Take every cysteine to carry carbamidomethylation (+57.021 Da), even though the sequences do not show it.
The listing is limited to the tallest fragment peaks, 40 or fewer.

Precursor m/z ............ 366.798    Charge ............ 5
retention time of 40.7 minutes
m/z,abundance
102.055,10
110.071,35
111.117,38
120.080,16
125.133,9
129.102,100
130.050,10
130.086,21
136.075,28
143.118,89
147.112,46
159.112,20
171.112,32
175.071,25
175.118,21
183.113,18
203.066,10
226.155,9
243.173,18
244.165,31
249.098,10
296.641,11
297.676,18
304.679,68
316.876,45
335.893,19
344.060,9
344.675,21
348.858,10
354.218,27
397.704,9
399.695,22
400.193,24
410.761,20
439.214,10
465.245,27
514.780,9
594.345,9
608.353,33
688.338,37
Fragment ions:
147.112  y1
244.165  y2
594.345  y5
297.676  y5++
354.218  y6++
410.761  y7++
129.102  y1-H2O
130.086  y1-NH3
226.155  y2-H2O
296.641  b5-NH3++
439.214  b8-H2O++
110.071  H immonium
Peptide call: KDLHDANTDLIGRHPK
Conf.: good
Modifications: none
Monoisotopic mass: 1828.9544 Da
Explained intensity: 33%
Residues the ladder does not order: K1-D9, G12-H14

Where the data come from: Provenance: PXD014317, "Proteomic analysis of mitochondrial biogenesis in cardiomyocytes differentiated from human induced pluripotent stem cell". Species in the dataset: Homo sapiens and Mus musculus. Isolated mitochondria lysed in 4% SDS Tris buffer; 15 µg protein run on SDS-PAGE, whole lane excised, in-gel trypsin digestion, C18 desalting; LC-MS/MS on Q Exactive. Sample conditions: material: iPSC-derived cardiomyocytes; time: day 105 of differentiation; extract: mitochondria-enriched protein extract. Digest: trypsin. Acquisition was done on Q Exactive.